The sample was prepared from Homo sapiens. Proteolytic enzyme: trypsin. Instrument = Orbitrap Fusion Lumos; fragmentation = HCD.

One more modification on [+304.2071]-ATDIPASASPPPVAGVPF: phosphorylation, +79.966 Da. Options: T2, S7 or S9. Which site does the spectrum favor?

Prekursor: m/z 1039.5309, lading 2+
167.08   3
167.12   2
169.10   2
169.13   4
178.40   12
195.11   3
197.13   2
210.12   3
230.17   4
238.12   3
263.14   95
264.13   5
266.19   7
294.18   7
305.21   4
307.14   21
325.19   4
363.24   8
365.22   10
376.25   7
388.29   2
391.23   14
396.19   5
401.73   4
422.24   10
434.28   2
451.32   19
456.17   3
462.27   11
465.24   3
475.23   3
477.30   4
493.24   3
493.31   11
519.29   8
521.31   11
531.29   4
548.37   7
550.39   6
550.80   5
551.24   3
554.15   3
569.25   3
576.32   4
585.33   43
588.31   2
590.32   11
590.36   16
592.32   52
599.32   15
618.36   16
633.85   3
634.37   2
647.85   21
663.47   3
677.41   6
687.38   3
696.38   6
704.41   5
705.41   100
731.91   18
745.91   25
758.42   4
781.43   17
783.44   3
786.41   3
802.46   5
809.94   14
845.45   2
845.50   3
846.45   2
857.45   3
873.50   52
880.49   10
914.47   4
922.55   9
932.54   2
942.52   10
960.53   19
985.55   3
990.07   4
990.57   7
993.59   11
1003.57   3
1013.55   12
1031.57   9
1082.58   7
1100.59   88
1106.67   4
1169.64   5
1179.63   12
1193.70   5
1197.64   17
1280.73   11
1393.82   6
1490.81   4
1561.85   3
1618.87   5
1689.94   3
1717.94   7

The modified site is S9, giving [+304.2071]-ATDIPASAS[+79.9663]PPPVAGVPF. Take b(7) at 960.53 and b(8) at 1031.57: this evidence fits S9 and not S7. Judged by b(3) at 592.32, b(4) at 705.41 and b(6) at 873.50, the fit is to S9 and not to T2.

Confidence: 0.99
Annotated peaks: y(2) = 263.14 | y(8) = 783.44 | y(9) = 880.49 | b(1) = 376.25 | b(2) = 477.30 | b(3) = 592.32 | b(4) = 705.41 | b(5) = 802.46 | b(6) = 873.50 | b(7) = 960.53 | b(8) = 1031.57 | b(7)-H2O = 942.52 | b(9)-H3PO4 = 1100.59 | b(10)-H3PO4 = 1197.64 | b(13)-H3PO4 = 1490.81 | b(14)-H3PO4 = 1561.85 | b(15)-H3PO4 = 1618.87 | b(16)-H3PO4 = 1717.94 | a(4) = 677.41 | a(6) = 845.50 | a(7) = 932.54 | a(8) = 1003.57 | int. PP-CO = 167.12 | int. PA = 169.10 | int. PV-CO = 169.13 | int. PP = 195.11 | int. PV = 197.13 | int. PPV = 294.18 | int. PVAG = 325.19 | int. PPVA = 365.22 | int. PPPV = 391.23 | int. PPVAG = 422.24 | int. PPPVA = 462.27 | int. PPPVAG = 519.29 | int. PPVAGV = 521.31 | cleaved tag = 305.21